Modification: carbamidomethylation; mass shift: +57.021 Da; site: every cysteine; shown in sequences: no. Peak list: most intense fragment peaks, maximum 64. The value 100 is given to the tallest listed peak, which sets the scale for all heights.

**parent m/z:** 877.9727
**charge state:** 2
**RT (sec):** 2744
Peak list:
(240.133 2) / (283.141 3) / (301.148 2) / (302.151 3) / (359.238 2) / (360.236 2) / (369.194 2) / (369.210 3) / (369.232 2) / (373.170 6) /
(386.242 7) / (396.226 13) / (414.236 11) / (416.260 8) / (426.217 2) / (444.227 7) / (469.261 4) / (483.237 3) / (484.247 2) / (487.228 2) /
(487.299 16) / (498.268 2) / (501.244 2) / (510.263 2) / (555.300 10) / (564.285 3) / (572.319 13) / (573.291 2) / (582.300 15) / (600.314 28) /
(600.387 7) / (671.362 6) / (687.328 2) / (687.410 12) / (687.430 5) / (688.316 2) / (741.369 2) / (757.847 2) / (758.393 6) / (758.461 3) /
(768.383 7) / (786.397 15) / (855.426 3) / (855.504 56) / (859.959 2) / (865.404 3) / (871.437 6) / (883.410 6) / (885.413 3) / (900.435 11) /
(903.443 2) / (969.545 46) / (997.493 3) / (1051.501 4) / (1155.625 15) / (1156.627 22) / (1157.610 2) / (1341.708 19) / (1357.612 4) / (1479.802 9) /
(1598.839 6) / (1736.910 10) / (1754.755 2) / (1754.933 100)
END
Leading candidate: GVGSLWWNPASIAGIAR
Estimated confidence: 99%
Alternative assignments: none
Molecular formula: C81H123N23O21 | Monoisotopic mass: 1753.9264 Da | Error: +2.5 ppm | Backbone bonds with an ion: 12 of 16 | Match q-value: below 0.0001 | Protein's organism: Caulobacter vibrioides
Explained peaks: b(4)-H2O (283.141) | b(4) (301.148) | y(3) (359.238) | internal-PASI (369.210) | a(5) (386.242) | b(5)-H2O (396.226) | b(5) (414.236) | y(4) (416.260) | internal-GSLW (444.227) | y(5) (487.299) | a(6) (572.319) | b(6)-H2O (582.300) | b(6) (600.314) | y(6) (600.387) | y(12)++ (671.362) | y(7) (687.410) | a(7) (758.393) | y(8) (758.461) | b(7)-H2O (768.383) | b(7) (786.397) | y(9) (855.504) | b(8)-NH3 (883.410) | b(8) (900.435) | y(10) (969.545) | b(9) (997.493) | b(10)-NH3 (1051.501) | y(11) (1155.625) | y(12) (1341.708) | y(15) (1598.839) | precursor (1754.933)

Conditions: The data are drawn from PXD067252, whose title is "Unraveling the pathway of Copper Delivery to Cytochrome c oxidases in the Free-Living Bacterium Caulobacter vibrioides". Species of origin: Caulobacter vibrioides NA1000. Sample conditions: strain: NA1000; material: whole cells. Protease for the digest: trypsin. Instrument = timsTOF Pro.